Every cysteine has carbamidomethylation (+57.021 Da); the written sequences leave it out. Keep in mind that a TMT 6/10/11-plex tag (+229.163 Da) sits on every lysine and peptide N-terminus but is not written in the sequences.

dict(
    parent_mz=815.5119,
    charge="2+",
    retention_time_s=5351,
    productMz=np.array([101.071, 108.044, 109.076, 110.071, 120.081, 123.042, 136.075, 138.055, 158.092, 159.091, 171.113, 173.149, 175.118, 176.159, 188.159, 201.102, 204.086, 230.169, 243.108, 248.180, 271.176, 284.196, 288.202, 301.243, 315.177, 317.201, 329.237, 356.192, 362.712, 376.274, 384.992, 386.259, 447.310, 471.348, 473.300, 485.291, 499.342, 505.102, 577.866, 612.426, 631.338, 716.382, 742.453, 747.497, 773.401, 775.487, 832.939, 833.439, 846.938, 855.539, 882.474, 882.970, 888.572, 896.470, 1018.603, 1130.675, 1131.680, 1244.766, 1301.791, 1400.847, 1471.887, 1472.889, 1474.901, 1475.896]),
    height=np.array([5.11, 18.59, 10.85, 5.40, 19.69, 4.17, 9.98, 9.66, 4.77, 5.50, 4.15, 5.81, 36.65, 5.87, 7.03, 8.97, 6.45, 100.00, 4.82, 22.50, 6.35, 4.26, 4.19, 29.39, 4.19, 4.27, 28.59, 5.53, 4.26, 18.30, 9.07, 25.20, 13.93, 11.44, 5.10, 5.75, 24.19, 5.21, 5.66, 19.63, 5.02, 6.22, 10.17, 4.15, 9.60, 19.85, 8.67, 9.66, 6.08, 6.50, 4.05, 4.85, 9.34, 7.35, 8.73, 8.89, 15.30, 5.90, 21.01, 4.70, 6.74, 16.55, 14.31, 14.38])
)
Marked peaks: 175.118 y1 +R; 288.202 y2 +I; 742.453 y7; 855.539 y8 +L; 1018.603 y9 +Y; 1131.680 y10 +L; 1244.766 y11 +I; 1301.791 y12 +G; 329.237 b1 +V; 386.259 b2 +G; 499.342 b3 +I; 612.426 b4 +L; 775.487 b5 +Y; 888.572 b6 +L; 1130.675 b9 +GGQ; 158.092 y1-NH3; 271.176 y2-NH3; 301.243 a1; 471.348 a3; 747.497 a5; 171.113 int. GI; 243.108 int. GGQ; 284.196 int. GIL; 356.192 int. LGGQ; 101.071 imm. Q; 136.075 imm. Y; 230.169 intact tag
Likeliest peptide: VGILYLGGQLVIR
Confidence: 99%
Next best: nothing close
PTMs: only the fixed ones
Molecular formula: C74[13C]4H133N18[15N]O18
Calculated mass: 1629.0181 Da
Error: -5.4 ppm
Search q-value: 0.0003
Source protein: Antigen peptide transporter 1 (Tap1, P21958)
Protein positions: 400-412
Species: Mus musculus

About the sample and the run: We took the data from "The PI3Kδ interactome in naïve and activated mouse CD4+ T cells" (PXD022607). Source species: Mus musculus. Sample conditions: material: CD4+ T cell blasts; extract: streptavidin affinity purification; mixed: p110δ-AviTag vs control pull-down, unstimulated vs TCR-stimulated. Proteins were digested with trypsin. The instrument in this experiment was Q Exactive Plus; ions were fragmented by HCD.